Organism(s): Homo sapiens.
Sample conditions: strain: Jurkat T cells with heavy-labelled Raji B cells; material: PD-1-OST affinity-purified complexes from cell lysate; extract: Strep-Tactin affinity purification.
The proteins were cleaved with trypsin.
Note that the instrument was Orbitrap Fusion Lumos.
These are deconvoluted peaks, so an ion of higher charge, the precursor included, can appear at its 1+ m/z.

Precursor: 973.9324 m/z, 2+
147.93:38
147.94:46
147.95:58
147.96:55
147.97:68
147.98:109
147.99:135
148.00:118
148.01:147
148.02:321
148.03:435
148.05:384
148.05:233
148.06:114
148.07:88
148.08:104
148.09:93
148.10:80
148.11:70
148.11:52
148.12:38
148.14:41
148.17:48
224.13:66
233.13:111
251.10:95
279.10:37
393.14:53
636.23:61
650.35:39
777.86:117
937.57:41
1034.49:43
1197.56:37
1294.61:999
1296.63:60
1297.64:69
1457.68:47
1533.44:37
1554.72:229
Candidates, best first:
1) DYNPYPYSDAINTYDK[Label:13C(6)15N(2)] | fairly high
Calculated mass: 1945.8461 Da; Matched intensity: 34%; Bonds covered: 6 of 15; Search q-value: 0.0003; Species: Homo sapiens; Order not shown by the fragments: D1-Y2, S8-K16
What each peak is:
- 251.10: a2
- 279.10: b2
- 393.14: b3
- 636.23: b5-NH3
- 777.86: y13^2
- 1034.49: y9
- 1197.56: y10
- 1294.61: y11
- 1457.68: y12
- 1554.72: y13